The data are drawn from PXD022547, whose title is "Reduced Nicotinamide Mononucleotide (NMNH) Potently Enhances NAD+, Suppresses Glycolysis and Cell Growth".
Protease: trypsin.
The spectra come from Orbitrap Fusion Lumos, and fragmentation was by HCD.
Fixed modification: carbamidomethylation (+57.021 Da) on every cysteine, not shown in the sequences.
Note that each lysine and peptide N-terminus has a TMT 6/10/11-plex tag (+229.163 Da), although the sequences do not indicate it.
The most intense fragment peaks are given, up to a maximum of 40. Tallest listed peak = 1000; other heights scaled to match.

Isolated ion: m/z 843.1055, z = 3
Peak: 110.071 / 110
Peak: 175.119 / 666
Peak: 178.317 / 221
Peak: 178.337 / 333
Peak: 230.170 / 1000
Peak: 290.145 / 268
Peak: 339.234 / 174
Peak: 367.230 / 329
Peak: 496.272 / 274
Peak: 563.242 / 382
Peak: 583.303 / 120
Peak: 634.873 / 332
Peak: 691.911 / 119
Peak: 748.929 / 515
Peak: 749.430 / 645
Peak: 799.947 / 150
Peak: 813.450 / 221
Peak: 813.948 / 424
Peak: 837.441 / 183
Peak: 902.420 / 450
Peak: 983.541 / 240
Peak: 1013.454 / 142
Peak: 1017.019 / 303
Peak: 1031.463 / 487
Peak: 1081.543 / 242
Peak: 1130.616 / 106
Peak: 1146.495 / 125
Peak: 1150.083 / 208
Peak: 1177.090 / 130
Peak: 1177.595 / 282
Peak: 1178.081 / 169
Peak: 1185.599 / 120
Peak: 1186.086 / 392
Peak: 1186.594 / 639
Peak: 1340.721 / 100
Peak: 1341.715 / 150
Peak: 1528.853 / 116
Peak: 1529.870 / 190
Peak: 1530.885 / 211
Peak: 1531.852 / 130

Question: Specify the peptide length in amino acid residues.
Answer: The peptide is 19 residues long.

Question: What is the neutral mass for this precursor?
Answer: 2526.295 Da, found by subtracting 1.00728 from the m/z and multiplying the difference by 3.

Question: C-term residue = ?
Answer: Arginine, written R.

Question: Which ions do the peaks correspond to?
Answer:
- y1, 175.119
- y2, 290.145
- y5, 563.242
- y8, 902.420
- y9, 1031.463
- y10, 1146.495
- b1, 367.230
- b2, 496.272
- b3, 583.303
- b8(2+), 634.873
- b10(2+), 748.929
- b11(2+), 813.450
- b18(2+), 1177.090
- y9-H2O, 1013.454
- a1, 339.234
- precursor-NH3(3+), 837.441
- H immonium, 110.071
- whole tag, 230.170
- b10(2+)+i, 749.430
- b11(2+)+i, 813.948
- b18(2+)+i, 1177.595

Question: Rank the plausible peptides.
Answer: HESGASIKIDEPLEGSEDR
How sure: 99%
Other candidates: n/a